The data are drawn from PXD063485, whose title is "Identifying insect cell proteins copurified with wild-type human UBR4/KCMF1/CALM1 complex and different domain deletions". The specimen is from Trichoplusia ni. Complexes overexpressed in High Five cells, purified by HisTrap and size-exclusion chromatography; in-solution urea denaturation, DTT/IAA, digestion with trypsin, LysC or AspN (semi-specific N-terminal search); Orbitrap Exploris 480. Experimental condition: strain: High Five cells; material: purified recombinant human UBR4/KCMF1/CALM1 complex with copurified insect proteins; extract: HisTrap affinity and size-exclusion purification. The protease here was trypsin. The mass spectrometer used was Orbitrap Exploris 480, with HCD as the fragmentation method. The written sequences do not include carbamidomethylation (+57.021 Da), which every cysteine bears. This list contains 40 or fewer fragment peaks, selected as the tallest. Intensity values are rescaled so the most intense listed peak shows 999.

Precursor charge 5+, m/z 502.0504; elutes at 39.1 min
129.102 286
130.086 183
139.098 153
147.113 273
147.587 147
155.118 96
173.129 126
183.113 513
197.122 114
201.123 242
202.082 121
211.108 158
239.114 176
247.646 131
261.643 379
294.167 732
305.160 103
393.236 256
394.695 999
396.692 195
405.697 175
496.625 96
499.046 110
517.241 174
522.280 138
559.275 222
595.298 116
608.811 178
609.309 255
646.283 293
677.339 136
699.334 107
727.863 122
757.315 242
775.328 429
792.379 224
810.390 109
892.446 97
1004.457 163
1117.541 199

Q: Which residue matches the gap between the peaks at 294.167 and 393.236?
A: Measured gap 99.069 versus residue mass 99.068: a match to valine (V).

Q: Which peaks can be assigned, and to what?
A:
m/z 147.113: y1 +K
m/z 394.695: y6^2+
m/z 1004.457: y8 +TD
m/z 1117.541: y9 +L
m/z 559.275: y9^2+
m/z 608.811: y10^2+ +V
m/z 677.339: y11^2+ +H
m/z 727.863: y12^2+ +T
m/z 792.379: y13^2+ +E
m/z 892.446: y15^2+ +SL
m/z 595.298: y15^3+
m/z 294.167: b2 +RH
m/z 147.587: b2^2+
m/z 393.236: b3 +V
m/z 197.122: b3^2+
m/z 522.280: b4 +E
m/z 261.643: b4^2+
m/z 609.309: b5 +S
m/z 305.160: b5^2+
m/z 810.390: b7 +NS
m/z 405.697: b7^2+
m/z 129.102: y1-18
m/z 130.086: y1-17
m/z 396.692: b7-18^2+
m/z 173.129: SL-28 internal
m/z 183.113: SL-18 internal
m/z 201.123: SL internal
m/z 202.082: SN internal
m/z 239.114: TH internal

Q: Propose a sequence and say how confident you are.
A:
1. RHVESNSLETHVLTDCRPNNK, probability 99%

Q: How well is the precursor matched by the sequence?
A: Calculation gives m/z 502.0501, hence an error of +0.5 ppm.

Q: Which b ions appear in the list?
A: b2, b3, b4, b5 and b7.

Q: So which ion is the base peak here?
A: m/z 394.695 is labelled y6^2+, which refers to the last 6 residues (CRPNNK), charge 2+.

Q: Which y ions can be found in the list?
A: y1, y6, y8, y9, y10, y11, y12, y13 and y15.